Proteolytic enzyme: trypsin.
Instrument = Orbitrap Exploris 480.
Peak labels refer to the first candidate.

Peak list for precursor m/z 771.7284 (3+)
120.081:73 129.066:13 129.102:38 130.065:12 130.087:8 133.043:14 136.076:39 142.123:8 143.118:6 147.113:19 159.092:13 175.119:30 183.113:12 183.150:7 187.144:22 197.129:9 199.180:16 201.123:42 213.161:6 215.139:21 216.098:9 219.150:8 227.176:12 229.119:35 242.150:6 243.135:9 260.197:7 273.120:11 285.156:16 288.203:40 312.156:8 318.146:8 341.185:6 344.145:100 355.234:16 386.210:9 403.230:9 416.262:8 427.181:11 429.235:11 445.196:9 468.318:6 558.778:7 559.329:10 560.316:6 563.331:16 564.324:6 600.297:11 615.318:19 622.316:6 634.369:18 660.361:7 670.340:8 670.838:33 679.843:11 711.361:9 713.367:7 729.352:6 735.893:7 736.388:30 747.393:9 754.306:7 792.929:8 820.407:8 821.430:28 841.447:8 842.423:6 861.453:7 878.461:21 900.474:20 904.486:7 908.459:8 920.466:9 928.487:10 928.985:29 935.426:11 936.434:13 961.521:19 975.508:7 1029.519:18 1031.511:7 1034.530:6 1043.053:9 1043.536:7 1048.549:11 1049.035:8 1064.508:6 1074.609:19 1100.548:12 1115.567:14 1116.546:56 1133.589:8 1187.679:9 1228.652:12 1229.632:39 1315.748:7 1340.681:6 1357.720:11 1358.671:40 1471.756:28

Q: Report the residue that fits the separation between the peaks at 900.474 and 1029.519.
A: The gap amounts to 129.045; the matching residue is glutamate (E) at residue mass 129.043.

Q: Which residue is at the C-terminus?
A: Arginine (R).

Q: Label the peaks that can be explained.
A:
120.081,imm(F)
175.119,y1
187.144,internal LT-28
197.129,internal LT-18
199.180,internal LL-28
201.123,a2
215.139,internal LT
216.098,internal TN
227.176,internal LL
229.119,b2
242.150,internal QL
243.135,internal LE
273.120,internal TNG
285.156,internal NGL
288.203,y2
344.145,b3
416.262,y3
445.196,internal DDLT
558.778,y9^2
563.331,y4
615.318,y10^2
634.369,y5
670.838,y11-18^2
679.843,y11^2
729.352,b7
736.388,y12^2
792.929,y13^2
821.430,y14^2
842.423,b8
878.461,y15^2
900.474,y7
920.466,y16-17^2
928.985,y16^2
1029.519,y8
1034.530,y18-17^2
1043.053,y18^2
1100.548,y19^2
1116.546,y9
1229.632,y10
1340.681,y11-18
1358.671,y11
1471.756,y12

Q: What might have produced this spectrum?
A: IDDLTNGLLELSEQ(+0.98)HAFQLR
How sure: 0.98

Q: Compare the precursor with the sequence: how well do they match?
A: We calculate m/z 771.7289, so the error is -0.6 ppm.

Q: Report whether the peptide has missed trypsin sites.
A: None present.